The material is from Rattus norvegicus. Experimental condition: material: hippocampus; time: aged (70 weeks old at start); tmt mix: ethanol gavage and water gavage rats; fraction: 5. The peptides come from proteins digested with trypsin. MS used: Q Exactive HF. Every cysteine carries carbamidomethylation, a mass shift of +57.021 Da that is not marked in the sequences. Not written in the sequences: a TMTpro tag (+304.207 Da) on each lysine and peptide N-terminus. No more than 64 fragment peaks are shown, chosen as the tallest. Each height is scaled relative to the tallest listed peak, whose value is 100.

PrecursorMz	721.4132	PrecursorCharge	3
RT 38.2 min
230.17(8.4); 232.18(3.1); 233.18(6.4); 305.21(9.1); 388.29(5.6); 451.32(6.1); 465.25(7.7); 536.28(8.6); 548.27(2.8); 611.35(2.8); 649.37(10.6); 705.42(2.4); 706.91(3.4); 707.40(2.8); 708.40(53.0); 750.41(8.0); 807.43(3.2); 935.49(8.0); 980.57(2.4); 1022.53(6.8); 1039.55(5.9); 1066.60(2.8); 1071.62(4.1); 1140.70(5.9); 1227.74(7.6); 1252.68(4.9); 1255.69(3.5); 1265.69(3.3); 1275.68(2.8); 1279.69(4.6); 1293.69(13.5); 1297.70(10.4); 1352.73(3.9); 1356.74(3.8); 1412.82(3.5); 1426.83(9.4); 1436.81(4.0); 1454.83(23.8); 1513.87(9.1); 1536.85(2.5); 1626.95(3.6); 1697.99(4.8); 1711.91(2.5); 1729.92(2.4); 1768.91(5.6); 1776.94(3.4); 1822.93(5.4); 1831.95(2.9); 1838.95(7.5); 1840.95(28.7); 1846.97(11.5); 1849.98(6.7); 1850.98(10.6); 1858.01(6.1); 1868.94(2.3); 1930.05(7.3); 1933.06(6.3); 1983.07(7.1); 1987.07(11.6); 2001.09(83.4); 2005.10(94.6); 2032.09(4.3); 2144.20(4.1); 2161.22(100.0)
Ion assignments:
305.21 cleaved tag
451.32 y1
465.25 b1
536.28 b2
611.35 y2
649.37 b3
705.42 int. GQSK
706.91 y7^2
708.40 y3
750.41 b4
807.43 b5
935.49 b6
1022.53 b7
1140.70 y4
1227.74 y5
1412.82 y7
1426.83 a8
1436.81 b8-18
1454.83 b8
1513.87 y8
1626.95 y9
1697.99 y10
1711.91 b10
Possible identities: {"CALTGQSKPCK": "99%"}
Monoisotopic mass: 2161.2169 Da; Intensity explained: 29%; Taxon: Rattus norvegicus; Measured neutral mass: 2161.218 Da